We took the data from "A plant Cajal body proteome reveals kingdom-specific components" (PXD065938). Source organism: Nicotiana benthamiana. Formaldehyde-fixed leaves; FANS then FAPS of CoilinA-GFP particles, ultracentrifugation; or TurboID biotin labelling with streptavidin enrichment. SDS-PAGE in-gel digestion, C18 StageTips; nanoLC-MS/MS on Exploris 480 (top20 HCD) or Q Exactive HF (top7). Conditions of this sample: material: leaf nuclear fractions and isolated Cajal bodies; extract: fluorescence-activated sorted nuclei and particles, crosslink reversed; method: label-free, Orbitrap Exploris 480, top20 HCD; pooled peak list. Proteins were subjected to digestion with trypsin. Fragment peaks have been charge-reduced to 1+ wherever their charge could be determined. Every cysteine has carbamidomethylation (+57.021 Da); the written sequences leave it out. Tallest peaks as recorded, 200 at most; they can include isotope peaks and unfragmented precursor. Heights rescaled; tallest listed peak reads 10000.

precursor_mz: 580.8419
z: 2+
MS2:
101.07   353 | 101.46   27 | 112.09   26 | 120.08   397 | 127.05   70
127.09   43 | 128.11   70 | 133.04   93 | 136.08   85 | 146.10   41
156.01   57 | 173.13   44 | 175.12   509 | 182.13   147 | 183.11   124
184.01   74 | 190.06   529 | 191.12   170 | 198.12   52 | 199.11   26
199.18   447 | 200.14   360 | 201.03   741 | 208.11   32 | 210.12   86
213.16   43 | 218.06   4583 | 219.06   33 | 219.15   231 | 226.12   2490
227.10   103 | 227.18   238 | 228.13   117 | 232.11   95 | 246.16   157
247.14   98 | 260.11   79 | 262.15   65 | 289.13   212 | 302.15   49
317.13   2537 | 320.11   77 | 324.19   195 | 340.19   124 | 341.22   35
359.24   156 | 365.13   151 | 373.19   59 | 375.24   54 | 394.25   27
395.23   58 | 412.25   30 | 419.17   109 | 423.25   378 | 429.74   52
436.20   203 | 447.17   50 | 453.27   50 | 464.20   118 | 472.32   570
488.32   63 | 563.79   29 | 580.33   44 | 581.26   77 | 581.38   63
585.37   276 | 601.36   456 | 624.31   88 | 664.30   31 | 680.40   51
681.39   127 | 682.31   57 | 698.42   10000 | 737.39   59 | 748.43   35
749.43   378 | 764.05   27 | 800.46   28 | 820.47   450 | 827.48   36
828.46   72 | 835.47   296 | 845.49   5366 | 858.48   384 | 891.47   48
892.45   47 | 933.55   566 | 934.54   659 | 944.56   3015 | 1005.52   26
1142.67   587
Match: QVLAFNIISR
Reliability: 0.90
Formula: C53H89N15O14
Monoisotopic mass: 1159.6713 Da
Explained intensity: 9%
Bonds covered: 7 of 9
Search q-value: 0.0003
Precursor neutral mass: 1159.669 Da
Residues the ladder does not order: Q1-V2, F5-N6
Assigned peaks:
  175.12 y(1)
  262.15 y(2)
  375.24 y(3)
  488.32 y(4)
  749.43 y(6)
  820.47 y(7)
  933.55 y(8)
  228.13 b(2)
  341.22 b(3)
  412.25 b(4)
  210.12 b(2)-H2O
  324.19 b(3)-NH3
  394.25 b(4)-H2O
  395.23 b(4)-NH3
  101.07 a(1)
  200.14 a(2)
  112.09 immonium R-NH3
  120.08 immonium F